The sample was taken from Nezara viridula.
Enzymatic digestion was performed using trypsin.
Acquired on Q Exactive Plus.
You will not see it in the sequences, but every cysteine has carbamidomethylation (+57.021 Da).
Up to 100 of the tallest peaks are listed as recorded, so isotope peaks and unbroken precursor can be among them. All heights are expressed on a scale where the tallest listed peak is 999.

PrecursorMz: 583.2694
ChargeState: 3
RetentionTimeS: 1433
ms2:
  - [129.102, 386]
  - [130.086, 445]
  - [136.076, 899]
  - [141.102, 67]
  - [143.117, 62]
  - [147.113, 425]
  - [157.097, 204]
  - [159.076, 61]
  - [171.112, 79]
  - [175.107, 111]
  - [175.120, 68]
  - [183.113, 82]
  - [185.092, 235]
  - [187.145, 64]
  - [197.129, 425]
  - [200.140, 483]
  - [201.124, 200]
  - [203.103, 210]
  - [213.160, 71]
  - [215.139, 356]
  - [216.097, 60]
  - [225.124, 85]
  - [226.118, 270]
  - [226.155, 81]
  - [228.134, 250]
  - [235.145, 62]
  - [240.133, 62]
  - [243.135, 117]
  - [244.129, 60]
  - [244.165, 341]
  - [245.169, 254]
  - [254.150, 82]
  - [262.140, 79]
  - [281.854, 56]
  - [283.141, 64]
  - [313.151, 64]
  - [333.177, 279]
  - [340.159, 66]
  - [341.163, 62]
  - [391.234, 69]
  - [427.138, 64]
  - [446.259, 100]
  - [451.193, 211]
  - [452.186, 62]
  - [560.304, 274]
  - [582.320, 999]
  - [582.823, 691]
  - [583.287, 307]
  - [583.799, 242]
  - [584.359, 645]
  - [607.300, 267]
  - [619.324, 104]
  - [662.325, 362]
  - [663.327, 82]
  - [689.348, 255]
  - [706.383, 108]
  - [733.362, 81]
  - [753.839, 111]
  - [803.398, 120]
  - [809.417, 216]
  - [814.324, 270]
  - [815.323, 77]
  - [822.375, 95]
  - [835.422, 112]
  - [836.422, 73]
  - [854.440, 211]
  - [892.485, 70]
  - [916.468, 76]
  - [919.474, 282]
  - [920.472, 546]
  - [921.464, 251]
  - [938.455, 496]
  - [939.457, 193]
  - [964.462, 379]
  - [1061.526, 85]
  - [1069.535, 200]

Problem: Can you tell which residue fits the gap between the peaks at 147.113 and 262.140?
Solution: Observed difference: 115.027. Matching residue: aspartate (D). Residue mass: 115.027.

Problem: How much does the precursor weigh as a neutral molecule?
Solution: Taking the proton mass 1.00728 off the m/z and then multiplying by 3 gives 1746.786 Da.

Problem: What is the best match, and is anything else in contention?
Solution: ELYEHCLNENIADK
Reliability: very high, 99%

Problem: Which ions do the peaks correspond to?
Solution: 136.076 [imm(Y)], 130.086 [y1-NH3], 147.113 [y1], 129.102 [y1-H2O], 215.139 [a2], 333.177 [y3], 560.304 [y5], 814.324 [b6-H2O], 689.348 [y6], 803.398 [y7], 243.135 [b2], 446.259 [y4], 225.124 [b2-H2O], 262.140 [y2], 815.323 [b6-H2O isotope], 916.468 [y8], 427.138 [int EHC], 244.129 [y2-H2O]

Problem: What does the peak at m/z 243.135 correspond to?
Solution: That peak, m/z 243.135, is b2: the first 2 residues (EL), charge 1+.